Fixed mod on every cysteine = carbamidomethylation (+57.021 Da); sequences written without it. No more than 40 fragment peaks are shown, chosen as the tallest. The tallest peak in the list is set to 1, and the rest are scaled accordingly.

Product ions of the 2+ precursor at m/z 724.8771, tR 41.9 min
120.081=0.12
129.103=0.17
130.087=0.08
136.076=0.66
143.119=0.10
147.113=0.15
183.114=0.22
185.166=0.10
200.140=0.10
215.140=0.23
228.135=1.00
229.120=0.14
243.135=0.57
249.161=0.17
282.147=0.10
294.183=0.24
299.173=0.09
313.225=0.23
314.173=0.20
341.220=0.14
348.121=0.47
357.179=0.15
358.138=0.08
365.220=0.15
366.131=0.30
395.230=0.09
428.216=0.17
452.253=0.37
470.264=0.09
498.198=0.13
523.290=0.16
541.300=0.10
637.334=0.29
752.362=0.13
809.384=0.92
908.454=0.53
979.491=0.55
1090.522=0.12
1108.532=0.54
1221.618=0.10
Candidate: AGVIEAVGDNASAFK
Confidence: firm, 99%
Other possibilities: n/a
Chemical formula: C63H101N17O22
Theoretical neutral mass: 1447.7307 Da
Precursor mass error: +6.2 ppm
Share of listed intensity explained: 73%
Species: Homo sapiens
Precursor neutral mass: 1447.740 Da
Residues whose order the peaks leave open: A1-V3
Peak labels: b3 228.14, y8 809.38, int. IE 243.14, y10 979.49, y11 1108.53, y9 908.45, y4 452.25, y6 637.33, y2 294.18, a4 313.23, int. IE-CO 215.14, int. IEA 314.17, y1-H2O 129.10, y5 523.29, int. EAVG 357.18, y3 365.22, y1 147.11, b4 341.22, y7 752.36, y11-H2O 1090.52, imm. F 120.08, b6 541.30, a3 200.14, y12 1221.62, b5 470.26, y1-NH3 130.09, int. GDNA 358.14

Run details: The biological source of the sample is Homo sapiens. Conditions of this sample: clinical group: histologically normal; time: adult; material: liver; extract: basic reversed-phase peptide fractionation; method: basic reversed-phase fractionation, LTQ Orbitrap Velos; fraction: 04. Fragmentation: HCD.